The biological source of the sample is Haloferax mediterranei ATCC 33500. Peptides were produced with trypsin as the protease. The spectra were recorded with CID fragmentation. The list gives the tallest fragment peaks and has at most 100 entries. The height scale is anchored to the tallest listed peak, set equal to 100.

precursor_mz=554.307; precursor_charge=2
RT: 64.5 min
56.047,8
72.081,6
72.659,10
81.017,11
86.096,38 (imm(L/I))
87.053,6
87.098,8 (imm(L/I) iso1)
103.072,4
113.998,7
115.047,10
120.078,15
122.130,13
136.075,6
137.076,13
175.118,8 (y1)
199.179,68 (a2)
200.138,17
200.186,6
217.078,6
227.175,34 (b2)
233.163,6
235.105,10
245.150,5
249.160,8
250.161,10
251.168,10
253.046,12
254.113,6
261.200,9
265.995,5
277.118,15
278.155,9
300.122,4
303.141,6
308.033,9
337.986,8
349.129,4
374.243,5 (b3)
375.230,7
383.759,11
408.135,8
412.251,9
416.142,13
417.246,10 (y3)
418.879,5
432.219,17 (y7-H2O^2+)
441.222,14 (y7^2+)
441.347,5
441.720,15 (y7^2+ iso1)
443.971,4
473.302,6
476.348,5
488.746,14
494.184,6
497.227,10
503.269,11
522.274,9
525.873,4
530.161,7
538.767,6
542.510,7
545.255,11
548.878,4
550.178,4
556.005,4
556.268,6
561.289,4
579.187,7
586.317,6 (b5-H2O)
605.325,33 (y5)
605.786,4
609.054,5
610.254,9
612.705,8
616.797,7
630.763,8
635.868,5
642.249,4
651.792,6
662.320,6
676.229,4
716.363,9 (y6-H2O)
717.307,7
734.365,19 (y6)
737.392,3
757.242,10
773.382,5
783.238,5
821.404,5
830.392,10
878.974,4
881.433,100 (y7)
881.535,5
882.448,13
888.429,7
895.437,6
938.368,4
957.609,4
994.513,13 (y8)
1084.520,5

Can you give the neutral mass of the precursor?
Neutral mass: 1106.599 Da; formula: (m/z − 1.00728) × 2.

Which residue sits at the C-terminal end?
Arginine, R.

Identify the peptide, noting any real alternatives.
LLFETSIER
Est. probability: 0.99
Other contenders: none

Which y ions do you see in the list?
y1, y3, y5, y6, y7 and y8.

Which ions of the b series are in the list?
b2 and b3.